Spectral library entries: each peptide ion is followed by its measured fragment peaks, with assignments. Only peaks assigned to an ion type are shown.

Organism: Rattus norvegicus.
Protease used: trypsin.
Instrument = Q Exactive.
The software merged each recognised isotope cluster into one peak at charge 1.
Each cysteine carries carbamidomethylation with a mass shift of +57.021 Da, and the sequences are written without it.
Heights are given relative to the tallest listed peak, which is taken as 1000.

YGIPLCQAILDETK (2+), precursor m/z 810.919
1287.660,1000 "y11"
1270.643,25 "y11-17"
1190.607,206 "y10"
1077.523,618 "y9"
1059.515,34 "y9-18"
917.494,136 "y8"
900.466,113 "y8-17"
899.480,27 "y8-18"
789.434,248 "y7"
718.398,172 "y6"
683.354,171 "internal PLCQAI"
605.313,270 "y5"
587.302,34 "y5-18"
570.269,253 "internal PLCQA"
499.235,121 "internal PLCQ"
492.229,183 "y4"
473.217,146 "internal LCQA"
431.224,38 "b4"
377.203,70 "y3"
371.174,193 "internal PLC"
360.133,147 "internal CQA"
359.194,92 "y3-18"
289.096,99 "internal CQ"
274.121,36 "internal LC"
248.160,198 "y2"
230.149,30 "y2-18"
221.092,272 "b2"
211.144,225 "internal IP"
193.097,72 "a2"
183.149,535 "internal IP-28"
147.113,114 "y1"
136.076,186 "immonium Y"
133.043,78 "immonium C(cam)"
130.086,70 "y1-17"
129.102,130 "y1-18"
Posterior probability: 99%

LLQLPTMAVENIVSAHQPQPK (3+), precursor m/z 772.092
1846.939,538 "y17"
1446.758,292 "y13"
1347.698,505 "y12"
1218.662,325 "y11"
1104.601,204 "y10"
991.530,807 "y9"
892.458,656 "y8"
805.424,170 "y7"
734.399,190 "y6"
580.308,129 "y5-17"
500.251,195 "internal PTMAV"
469.275,599 "y4"
401.183,448 "internal PTMA"
355.233,1000 "b3"
330.145,225 "internal PTM"
312.137,106 "internal PTM-18"
244.165,636 "y2"
244.092,132 "internal EN"
242.149,309 "internal LQ"
227.174,594 "b2"
226.154,116 "y2-18"
226.118,105 "internal QP"
214.154,270 "internal LQ-28"
211.143,97 "internal LP"
199.180,700 "a2"
199.107,162 "internal PT"
181.097,176 "internal PT-18"
171.112,130 "internal AV"
Posterior probability: 99%

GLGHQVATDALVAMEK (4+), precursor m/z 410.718
879.423,210 "b9"
663.361,147 "b7"
592.313,276 "b6"
577.298,600 "y5"
493.252,351 "b5"
478.229,1000 "y4"
422.215,186 "internal GHQV"
407.195,297 "y3"
323.143,378 "internal GHQ"
276.154,491 "y2"
258.144,621 "y2-18"
171.113,190 "b2"
147.112,656 "y1"
143.118,764 "a2"
130.086,401 "y1-17"
129.102,711 "y1-18"
Posterior probability: 99%